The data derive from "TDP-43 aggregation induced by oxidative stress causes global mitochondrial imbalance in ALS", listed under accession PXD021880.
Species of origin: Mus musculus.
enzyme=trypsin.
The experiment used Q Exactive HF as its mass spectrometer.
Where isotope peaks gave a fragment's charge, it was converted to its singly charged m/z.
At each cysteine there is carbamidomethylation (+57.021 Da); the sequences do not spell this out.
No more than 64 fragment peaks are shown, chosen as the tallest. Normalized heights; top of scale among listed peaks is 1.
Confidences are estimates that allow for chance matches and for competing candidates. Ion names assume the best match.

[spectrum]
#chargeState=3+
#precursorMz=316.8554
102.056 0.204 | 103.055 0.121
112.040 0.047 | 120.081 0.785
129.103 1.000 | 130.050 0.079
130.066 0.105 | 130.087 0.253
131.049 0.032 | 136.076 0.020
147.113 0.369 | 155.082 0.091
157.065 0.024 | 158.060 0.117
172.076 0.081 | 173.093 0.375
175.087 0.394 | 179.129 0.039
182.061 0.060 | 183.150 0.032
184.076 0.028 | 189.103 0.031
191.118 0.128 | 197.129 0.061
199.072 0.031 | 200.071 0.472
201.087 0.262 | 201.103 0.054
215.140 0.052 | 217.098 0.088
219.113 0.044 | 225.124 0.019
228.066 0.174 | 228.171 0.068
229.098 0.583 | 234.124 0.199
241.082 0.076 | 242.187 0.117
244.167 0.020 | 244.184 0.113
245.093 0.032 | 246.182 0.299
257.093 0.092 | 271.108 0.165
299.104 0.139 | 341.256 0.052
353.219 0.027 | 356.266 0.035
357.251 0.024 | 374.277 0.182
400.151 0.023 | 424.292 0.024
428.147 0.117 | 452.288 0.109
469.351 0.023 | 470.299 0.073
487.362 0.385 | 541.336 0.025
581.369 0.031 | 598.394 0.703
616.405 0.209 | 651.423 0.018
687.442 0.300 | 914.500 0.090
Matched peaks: 102.056 = imm. E, 120.081 = imm. F, 129.103 = y1-H2O, 130.087 = y1-NH3, 147.113 = y1, 179.129 = y3-NH3++, 228.171 = y2-H2O, 234.124 = a2, 244.184 = y4++, 245.093 = b2-NH3, 246.182 = y2, 341.256 = internal-LKV, 356.266 = y3-H2O, 357.251 = y3-NH3, 374.277 = y3, 469.351 = y4-H2O, 470.299 = internal-ELKV, 487.362 = y4, 598.394 = y5-H2O, 616.405 = y5, 687.442 = y6
Best candidate: NFAELKVK (99%)
Modified residues: none
Theoretical neutral mass: 947.5440 Da
Error: +0.4 ppm
Intensity explained: 53%
Bond coverage: 6 of 7
From protein: Large ribosomal subunit protein uL30 (Rpl7, P14148)
Location: 46-53
Neutral mass: 947.544 Da
Residues whose order the peaks leave open: N1-F2